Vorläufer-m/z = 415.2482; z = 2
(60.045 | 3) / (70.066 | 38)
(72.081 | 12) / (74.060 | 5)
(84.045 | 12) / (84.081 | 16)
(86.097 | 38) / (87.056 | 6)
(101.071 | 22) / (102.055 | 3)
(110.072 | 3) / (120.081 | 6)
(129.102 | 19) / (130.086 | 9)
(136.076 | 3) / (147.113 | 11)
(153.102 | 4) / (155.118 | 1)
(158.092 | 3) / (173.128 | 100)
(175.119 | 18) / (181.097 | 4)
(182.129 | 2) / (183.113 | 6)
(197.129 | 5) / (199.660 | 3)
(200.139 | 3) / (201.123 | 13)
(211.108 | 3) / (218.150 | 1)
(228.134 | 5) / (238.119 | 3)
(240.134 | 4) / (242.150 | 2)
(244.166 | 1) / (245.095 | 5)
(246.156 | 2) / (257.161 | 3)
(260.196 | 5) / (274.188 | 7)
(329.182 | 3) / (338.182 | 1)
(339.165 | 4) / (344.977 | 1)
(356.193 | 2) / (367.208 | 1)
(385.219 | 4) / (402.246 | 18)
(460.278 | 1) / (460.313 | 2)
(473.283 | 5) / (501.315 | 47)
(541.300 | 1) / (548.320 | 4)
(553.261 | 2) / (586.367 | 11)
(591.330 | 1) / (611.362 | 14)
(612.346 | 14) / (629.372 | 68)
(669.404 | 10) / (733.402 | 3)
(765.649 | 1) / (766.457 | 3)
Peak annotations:
* 175.119 = y1+
* 274.188 = y2+
* 402.246 = y3+
* 501.315 = y4+
* 629.372 = y5+
* 201.123 = b2+
* 329.182 = b3+
* 158.092 = y1-NH3+
* 257.161 = y2-NH3+
* 385.219 = y3-NH3+
* 612.346 = y5-NH3+
* 183.113 = b2-H2O+
* 60.045 = a1+
* 173.128 = a2+
* 200.139 = internal-QV-CO
* 228.134 = internal-QV
* 242.150 = internal-LQ
* 356.193 = internal-QVQ
* 72.081 = imm V
* 84.045 = imm Q-NH3
* 86.097 = imm L/I
* 101.071 = imm Q
Proposed peptide: SLQVQVR
Conf.: 0.99
Elemental formula: C35H64N12O11; Calculated mass: 828.4818 Da; Precursor error: +0.1 ppm; Intensity explained: 64%; Cleavages seen: 5 of 6; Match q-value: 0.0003; Order taken from the database: S1-L2

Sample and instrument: The sample was sourced from Schistosoma mansoni. Sample details: material: esophageal fragment; time: adult, 45 days after mouse infection. The peptides result from digestion with trypsin.